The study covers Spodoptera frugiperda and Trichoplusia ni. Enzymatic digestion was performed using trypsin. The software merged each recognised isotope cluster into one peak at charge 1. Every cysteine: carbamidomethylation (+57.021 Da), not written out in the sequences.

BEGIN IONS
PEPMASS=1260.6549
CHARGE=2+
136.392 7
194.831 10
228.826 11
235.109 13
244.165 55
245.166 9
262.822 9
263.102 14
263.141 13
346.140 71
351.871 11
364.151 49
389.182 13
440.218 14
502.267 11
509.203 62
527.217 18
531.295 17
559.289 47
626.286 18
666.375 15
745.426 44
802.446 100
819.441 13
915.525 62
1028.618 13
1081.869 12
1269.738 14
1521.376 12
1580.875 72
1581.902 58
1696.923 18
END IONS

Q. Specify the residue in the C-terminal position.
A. Lysine (K).

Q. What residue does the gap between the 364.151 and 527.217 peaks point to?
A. Gap 163.066: tyrosine (Y), residue mass 163.063.

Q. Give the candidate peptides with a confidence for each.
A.
1. DFTYVAQDPVDQLLLGPAYGIPK (high)

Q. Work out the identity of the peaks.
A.
ion	m/z
a2	235.109
y2	244.165
y2+i	245.166
b2	263.102
int YV	263.141
b3-H2O	346.140
b3	364.151
int GPAY	389.182
int PAYGI	502.267
b4-H2O	509.203
b4	527.217
b5	626.286
y7	745.426
y8	802.446
y9	915.525
y10	1028.618
y12	1269.738
y15	1580.875